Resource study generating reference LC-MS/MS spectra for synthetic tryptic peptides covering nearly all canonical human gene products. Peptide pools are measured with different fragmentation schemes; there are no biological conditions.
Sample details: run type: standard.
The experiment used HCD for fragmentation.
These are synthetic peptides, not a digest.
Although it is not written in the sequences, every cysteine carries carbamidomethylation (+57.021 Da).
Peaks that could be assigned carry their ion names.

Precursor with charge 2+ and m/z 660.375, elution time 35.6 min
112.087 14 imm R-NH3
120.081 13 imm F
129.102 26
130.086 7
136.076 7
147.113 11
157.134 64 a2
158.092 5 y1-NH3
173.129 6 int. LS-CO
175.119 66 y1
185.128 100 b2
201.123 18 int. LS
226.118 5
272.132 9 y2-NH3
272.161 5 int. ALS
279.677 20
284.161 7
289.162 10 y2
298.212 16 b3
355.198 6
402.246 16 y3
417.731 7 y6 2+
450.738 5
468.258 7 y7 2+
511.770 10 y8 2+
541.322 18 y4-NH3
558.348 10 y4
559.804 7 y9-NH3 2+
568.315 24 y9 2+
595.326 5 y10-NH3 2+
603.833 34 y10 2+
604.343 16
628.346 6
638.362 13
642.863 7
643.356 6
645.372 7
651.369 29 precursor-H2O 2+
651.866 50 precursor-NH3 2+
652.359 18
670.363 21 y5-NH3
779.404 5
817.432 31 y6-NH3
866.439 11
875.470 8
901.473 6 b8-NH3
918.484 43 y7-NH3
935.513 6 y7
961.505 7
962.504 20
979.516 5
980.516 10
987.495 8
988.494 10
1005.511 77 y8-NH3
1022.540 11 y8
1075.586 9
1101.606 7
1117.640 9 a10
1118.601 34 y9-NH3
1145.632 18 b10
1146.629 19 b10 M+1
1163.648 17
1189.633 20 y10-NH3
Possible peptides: {"LALSTFERINR": 0.99}
Calculated mass: 1318.7357 Da; Share of listed intensity explained: 75%; Bonds covered: 9 of 10; Observed mass: 1318.735 Da; Order taken from the database: F6-E7